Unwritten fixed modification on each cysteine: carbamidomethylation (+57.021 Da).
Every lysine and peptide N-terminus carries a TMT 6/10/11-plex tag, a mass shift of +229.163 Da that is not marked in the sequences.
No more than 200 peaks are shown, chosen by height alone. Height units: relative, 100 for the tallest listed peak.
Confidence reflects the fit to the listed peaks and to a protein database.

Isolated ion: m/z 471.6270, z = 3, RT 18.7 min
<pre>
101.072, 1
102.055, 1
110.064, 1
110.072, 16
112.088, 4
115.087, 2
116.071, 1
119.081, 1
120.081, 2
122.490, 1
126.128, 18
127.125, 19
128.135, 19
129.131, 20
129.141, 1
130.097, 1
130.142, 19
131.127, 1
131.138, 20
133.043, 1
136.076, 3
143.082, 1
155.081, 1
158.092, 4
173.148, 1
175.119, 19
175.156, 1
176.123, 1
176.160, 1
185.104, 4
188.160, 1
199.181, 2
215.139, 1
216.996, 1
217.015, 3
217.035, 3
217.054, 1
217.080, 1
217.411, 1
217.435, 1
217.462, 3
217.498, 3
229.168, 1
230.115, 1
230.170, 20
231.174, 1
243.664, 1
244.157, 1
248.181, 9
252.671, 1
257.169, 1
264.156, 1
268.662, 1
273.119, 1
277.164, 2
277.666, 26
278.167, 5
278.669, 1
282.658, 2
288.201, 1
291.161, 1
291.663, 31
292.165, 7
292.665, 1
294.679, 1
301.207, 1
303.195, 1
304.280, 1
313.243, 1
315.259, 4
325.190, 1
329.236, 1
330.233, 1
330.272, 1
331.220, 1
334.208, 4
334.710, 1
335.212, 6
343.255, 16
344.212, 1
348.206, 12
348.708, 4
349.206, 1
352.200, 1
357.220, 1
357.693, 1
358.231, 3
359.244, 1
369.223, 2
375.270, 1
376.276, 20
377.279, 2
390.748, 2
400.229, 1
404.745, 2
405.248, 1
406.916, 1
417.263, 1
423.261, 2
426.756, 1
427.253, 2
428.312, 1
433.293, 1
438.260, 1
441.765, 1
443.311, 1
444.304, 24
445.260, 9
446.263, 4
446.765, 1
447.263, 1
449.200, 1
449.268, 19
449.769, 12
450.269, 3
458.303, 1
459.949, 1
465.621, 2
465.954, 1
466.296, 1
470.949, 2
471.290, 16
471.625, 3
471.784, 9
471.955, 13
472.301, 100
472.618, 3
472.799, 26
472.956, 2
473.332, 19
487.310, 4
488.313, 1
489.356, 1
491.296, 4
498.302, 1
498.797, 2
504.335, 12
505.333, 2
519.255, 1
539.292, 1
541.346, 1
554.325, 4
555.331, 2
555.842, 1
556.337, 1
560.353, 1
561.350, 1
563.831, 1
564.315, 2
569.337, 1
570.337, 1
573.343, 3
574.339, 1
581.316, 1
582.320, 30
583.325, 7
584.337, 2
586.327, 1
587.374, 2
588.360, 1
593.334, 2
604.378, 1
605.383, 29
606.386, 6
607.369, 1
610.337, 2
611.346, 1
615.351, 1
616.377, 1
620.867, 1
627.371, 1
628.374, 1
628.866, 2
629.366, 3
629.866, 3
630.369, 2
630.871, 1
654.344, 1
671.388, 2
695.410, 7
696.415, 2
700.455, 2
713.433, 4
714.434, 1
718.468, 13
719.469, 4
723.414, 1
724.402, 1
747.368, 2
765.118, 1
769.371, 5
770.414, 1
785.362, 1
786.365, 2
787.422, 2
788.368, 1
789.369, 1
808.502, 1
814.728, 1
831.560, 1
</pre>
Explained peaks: 376.276 -> y1 +K, 504.335 -> y2 +Q, 252.671 -> y2^2+, 605.383 -> y3 +T, 303.195 -> y3^2+, 718.468 -> y4 +L, 831.560 -> y5 +L, 358.231 -> b1 +Q, 445.260 -> b2 +S, 582.320 -> b3 +H, 291.663 -> b3^2+, 695.410 -> b4 +L, 348.206 -> b4^2+, 404.745 -> b5^2+ +L, 487.310 -> y2-NH3, 244.157 -> y2-NH3^2+, 587.374 -> y3-H2O, 588.360 -> y3-NH3, 294.679 -> y3-NH3^2+, 700.455 -> y4-H2O, 427.253 -> b2-H2O, 564.315 -> b3-H2O, 282.658 -> b3-H2O^2+, 330.233 -> a1, 417.263 -> a2, 554.325 -> a3, 465.621 -> parent-H2O^3+, 471.625 -> parent^3+, 215.139 -> internal LT, 230.115 -> internal TQ, 101.072 -> Q immonium, 110.072 -> H immonium, 230.170 -> tag ion, 126.128 -> reporter, 127.125 -> reporter, 128.135 -> reporter, 129.131 -> reporter, 129.141 -> reporter, 130.142 -> reporter, 131.138 -> reporter, 231.174 -> tag ion isotope, 292.165 -> b3^2+ isotope, 292.665 -> b3^2+ 2nd isotope, 348.708 -> b4^2+ isotope, 349.206 -> b4^2+ 2nd isotope, 377.279 -> y1 isotope, 405.248 -> b5^2+ isotope, 446.263 -> b2 isotope, 447.263 -> b2 2nd isotope, 465.954 -> parent-H2O^3+ isotope, 488.313 -> y2-NH3 isotope, 555.331 -> a3 isotope, 556.337 -> a3 2nd isotope, 583.325 -> b3 isotope, 606.386 -> y3 isotope, 696.415 -> b4 isotope, 719.469 -> y4 isotope
Putative peptide: QSHLLTQK 99%
Calculated mass: 1411.8553 Da
Error: +2.7 ppm
Matched intensity: 44%
Bonds covered: 7 of 7
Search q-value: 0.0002
From protein: 5-formyltetrahydrofolate cyclo-ligase (Mthfs, A0ABK0LXC0)
Protein's organism: Rattus norvegicus
Order taken from the database: none

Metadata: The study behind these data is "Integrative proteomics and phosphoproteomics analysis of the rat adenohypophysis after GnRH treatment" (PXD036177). Sample source (organism): Rattus norvegicus. The proteins were cleaved with trypsin. Instrument = Q Exactive HF; fragmentation = HCD.